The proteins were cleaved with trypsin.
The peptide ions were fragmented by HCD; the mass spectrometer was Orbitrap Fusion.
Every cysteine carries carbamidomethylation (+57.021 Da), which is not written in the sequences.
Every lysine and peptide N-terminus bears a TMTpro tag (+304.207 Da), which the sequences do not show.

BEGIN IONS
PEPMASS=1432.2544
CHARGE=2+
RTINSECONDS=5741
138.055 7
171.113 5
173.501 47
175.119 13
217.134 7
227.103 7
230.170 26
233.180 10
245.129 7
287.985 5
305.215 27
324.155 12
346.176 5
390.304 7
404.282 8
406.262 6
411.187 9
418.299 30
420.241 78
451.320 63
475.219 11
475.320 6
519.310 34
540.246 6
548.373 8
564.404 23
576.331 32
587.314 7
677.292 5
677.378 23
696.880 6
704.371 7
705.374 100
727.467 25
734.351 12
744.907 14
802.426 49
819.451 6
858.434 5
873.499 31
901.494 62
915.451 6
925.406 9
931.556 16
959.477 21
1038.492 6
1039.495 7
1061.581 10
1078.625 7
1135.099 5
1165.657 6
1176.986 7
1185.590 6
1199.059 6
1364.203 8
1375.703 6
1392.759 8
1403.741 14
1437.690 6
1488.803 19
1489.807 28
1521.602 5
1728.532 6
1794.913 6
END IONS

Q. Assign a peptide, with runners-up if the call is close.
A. DVGEPVPFTEPPESFGFYIK
Confidence: very strong, 99%

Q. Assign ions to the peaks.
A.
* 451.320 = y1
* 564.404 = y2
* 727.467 = y3
* 931.556 = y5
* 1078.625 = y6
* 1165.657 = y7
* 1488.803 = y10
* 744.907 = y10 2+
* 420.241 = b1
* 519.310 = b2
* 576.331 = b3
* 705.374 = b4
* 802.426 = b5
* 901.494 = b6
* 1375.703 = b10
* 677.378 = a4
* 873.499 = a6
* 217.134 = PF-CO internal
* 227.103 = EP internal
* 245.129 = PF internal
* 324.155 = EPP internal
* 346.176 = PFT internal
* 411.187 = PPES internal
* 475.219 = PFTE internal
* 305.215 = whole tag
* 1489.807 = y10 isotope